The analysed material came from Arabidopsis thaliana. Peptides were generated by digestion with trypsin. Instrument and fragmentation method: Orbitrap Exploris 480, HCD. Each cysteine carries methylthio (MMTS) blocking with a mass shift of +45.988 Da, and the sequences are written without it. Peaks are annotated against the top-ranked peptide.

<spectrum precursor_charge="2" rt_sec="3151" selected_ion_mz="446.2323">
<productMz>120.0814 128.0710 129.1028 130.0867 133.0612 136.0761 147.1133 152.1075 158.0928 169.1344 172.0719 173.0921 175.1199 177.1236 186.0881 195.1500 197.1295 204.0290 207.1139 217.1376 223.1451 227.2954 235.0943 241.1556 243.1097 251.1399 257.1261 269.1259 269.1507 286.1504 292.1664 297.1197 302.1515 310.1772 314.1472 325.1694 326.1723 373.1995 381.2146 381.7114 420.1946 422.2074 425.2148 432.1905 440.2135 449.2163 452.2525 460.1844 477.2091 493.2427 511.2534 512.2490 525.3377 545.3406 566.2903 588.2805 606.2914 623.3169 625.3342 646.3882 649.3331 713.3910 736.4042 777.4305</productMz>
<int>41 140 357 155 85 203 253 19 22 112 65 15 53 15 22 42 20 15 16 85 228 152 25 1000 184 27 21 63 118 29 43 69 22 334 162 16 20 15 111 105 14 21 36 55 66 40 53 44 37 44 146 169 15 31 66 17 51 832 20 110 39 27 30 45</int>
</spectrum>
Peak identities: 147.1133 = y1, 310.1772 = y2, 381.2146 = y3, 452.2525 = y4, 566.2903 = y5, 623.3169 = y6, 736.4042 = y7, 269.1507 = b2, 326.1723 = b3, 440.2135 = b4, 511.2534 = b5, 129.1028 = y1-H2O, 130.0867 = y1-NH3, 292.1664 = y2-H2O, 606.2914 = y6-NH3, 251.1399 = b2-H2O, 422.2074 = b4-H2O, 493.2427 = b5-H2O, 128.0710 = a1, 241.1556 = a2, 158.0928 = int(NA-CO), 172.0719 = int(GN), 186.0881 = int(NA), 243.1097 = int(GNA), 257.1261 = int(NAA), 314.1472 = int(GNAA), 136.0761 = imm. Y
Candidate: [Delta:H(2)C(2)]-ELGNAAYK, 0.85
Modifications: an acetaldehyde adduct on the N-terminus; Bonds covered: 7 of 7; Order not shown by the fragments: none